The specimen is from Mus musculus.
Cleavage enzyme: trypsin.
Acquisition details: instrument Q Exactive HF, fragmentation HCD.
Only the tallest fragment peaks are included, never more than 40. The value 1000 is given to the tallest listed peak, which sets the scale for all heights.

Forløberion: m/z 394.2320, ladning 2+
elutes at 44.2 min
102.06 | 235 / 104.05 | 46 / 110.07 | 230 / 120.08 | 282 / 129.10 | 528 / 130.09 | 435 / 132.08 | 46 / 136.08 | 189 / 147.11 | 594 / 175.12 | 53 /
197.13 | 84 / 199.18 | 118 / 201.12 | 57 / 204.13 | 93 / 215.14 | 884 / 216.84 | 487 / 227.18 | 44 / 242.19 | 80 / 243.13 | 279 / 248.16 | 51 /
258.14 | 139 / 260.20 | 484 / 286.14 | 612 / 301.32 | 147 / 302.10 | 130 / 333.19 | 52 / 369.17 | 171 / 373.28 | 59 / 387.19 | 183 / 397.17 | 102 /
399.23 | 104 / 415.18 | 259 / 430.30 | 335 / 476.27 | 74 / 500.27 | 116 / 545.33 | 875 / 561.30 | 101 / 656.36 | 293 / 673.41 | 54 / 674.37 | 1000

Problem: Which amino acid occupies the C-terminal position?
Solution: K, lysine.

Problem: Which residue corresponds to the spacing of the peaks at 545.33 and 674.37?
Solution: Observed 129.04, residue mass 129.04, matched to glutamate (E).

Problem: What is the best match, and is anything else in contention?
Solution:
- LEDGLIK (secure)

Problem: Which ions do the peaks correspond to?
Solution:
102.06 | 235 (immonium E) / 104.05 | 46 (unknown) / 110.07 | 230 (unknown) / 120.08 | 282 (unknown) / 129.10 | 528 (y1-H2O) / 130.09 | 435 (y1-NH3) / 132.08 | 46 (unknown) / 136.08 | 189 (unknown) / 147.11 | 594 (y1) / 175.12 | 53 (unknown) /
197.13 | 84 (unknown) / 199.18 | 118 (LI-CO internal) / 201.12 | 57 (unknown) / 204.13 | 93 (unknown) / 215.14 | 884 (a2) / 216.84 | 487 (unknown) / 227.18 | 44 (LI internal) / 242.19 | 80 (y2-H2O) / 243.13 | 279 (b2) / 248.16 | 51 (unknown) /
258.14 | 139 (unknown) / 260.20 | 484 (y2) / 286.14 | 612 (DGL internal) / 301.32 | 147 (unknown) / 302.10 | 130 (EDG internal) / 333.19 | 52 (unknown) / 369.17 | 171 (unknown) / 373.28 | 59 (y3) / 387.19 | 183 (a4) / 397.17 | 102 (b4-H2O) /
399.23 | 104 (DGLI internal) / 415.18 | 259 (b4) / 430.30 | 335 (y4) / 476.27 | 74 (unknown) / 500.27 | 116 (unknown) / 545.33 | 875 (y5) / 561.30 | 101 (unknown) / 656.36 | 293 (y6-H2O) / 673.41 | 54 (unknown) / 674.37 | 1000 (y6)